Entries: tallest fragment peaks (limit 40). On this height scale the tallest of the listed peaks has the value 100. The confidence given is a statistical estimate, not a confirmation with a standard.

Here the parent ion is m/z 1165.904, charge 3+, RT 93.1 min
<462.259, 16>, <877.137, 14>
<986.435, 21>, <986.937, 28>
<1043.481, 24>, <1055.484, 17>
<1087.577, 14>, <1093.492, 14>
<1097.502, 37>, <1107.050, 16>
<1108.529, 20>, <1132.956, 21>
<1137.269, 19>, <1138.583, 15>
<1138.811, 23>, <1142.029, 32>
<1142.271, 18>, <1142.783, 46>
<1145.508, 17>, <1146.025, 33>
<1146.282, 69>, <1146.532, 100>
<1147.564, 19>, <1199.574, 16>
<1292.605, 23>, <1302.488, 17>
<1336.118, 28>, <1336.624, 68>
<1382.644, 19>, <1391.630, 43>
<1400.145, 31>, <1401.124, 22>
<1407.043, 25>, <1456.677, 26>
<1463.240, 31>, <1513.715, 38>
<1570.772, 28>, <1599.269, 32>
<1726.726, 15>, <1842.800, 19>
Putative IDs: {"AGGLGLNLQSADTVIIFDSDWNPHQDLQAQDR isolated at M+1": 0.30, "AGGLGLN[Deamidated]LQSADTVIIFDSDWNPHQDLQAQDR": 0.15}
Deamidation and a 13C precursor both add about 1 Da.
Measured neutral mass: 3494.690 Da (M+1 peak)
Fragment annotation under the best match:
mz,ion
986.435,y16^2
1199.574,y20^2
1292.605,y22^2
1336.118,y23^2
1400.145,y24^2
1456.677,y25^2
1513.715,y26^2
1093.492,y9-17
1391.630,y24-17^2
986.937,y16^2+i
1336.624,y23^2+i

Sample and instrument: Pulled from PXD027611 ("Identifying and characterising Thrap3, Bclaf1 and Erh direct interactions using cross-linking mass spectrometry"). Material from Mus musculus was analysed. Sample conditions: strain: mouse embryonic stem cells; material: nuclear extract; treatment: DSSO cross-linking; extract: anti-ARID1A immunoprecipitation, high-pH reversed-phase fractionated. Enzymatic digestion was performed using trypsin. The mass spectrometer used was Orbitrap Fusion Lumos, with CID as the fragmentation method.